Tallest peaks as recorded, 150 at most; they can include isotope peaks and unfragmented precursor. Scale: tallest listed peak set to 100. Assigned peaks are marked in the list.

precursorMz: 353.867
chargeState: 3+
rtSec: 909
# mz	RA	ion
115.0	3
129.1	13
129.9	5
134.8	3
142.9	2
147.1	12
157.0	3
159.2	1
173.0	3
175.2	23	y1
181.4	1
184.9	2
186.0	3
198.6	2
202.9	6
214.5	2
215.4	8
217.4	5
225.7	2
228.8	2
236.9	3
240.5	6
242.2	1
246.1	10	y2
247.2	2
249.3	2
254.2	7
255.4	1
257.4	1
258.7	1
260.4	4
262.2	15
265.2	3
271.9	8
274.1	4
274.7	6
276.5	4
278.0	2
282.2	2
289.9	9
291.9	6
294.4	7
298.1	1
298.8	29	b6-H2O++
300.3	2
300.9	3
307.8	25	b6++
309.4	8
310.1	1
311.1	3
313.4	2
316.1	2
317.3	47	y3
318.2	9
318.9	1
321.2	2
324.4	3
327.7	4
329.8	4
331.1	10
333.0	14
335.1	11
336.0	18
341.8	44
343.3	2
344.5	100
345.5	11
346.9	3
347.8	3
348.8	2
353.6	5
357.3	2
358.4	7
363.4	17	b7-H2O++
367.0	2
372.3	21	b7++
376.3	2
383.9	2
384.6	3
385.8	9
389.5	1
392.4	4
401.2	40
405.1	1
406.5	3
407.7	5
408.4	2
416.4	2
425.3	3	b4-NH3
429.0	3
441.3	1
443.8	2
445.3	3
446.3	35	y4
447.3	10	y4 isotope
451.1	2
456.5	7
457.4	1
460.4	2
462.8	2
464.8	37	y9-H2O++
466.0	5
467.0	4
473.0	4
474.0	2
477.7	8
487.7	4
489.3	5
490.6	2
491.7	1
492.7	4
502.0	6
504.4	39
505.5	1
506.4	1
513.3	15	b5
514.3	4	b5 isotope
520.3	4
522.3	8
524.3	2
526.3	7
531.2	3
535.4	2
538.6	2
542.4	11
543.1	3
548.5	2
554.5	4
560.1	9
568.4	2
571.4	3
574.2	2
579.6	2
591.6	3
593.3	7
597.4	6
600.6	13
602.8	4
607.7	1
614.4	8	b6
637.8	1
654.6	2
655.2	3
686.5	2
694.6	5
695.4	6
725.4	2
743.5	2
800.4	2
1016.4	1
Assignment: LKAEATEAAR 80%; else KKLEDEAAR 5%
Precursor neutral mass: 1058.579 Da

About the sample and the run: The biological source of the sample is Homo sapiens. Sample details: strain: ABC-1; material: cells; health: lung adenocarcinoma. Digestion was done with trypsin. Instrument: LTQ Orbitrap; fragmentation: CID. Fragments were measured at unit resolution, so match them within 0.5 m/z.